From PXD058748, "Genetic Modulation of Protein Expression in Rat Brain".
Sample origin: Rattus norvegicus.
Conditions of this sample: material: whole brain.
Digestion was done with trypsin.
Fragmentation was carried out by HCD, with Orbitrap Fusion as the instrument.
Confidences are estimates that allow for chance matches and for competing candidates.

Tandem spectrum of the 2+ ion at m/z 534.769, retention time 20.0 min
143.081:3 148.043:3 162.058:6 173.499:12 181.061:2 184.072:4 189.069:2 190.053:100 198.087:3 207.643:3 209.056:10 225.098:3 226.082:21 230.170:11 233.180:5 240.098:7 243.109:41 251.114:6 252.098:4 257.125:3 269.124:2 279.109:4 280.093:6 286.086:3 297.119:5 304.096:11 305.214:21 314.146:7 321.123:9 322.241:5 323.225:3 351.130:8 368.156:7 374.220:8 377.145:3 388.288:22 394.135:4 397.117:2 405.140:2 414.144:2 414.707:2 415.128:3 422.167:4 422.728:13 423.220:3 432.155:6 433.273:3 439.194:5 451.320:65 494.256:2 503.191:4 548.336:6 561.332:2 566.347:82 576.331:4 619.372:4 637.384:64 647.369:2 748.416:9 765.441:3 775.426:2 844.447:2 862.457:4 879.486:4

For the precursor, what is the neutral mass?
1067.523 Da [(m/z − 1.00728) × 2].

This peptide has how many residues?
7 residues.

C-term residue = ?
It is lysine (K).

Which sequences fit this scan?
(ac)-M(ox)NGAGEK(tmtpro)
How sure: 90%

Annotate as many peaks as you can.
b1 (190.05) | y1 (451.32) | y3 (637.38) | internal NGA (243.11) | intact tag (305.21) | b2 (304.10) | y5-NH3 (748.42) | y5-H2O 2+ (374.22) | b2-CH4SO (240.10) | b4-CH4SO (368.16) | b4 (432.16) | a1 (162.06) | b3-CH4SO (297.12) | y3-H2O (619.37) | y6 (879.49) | y6-NH3 (862.46) | b4-NH3 (415.13) | y5 (765.44) | b2-H2O (286.09) | b4-H2O (414.14)

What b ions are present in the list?
b1, b2 and b4.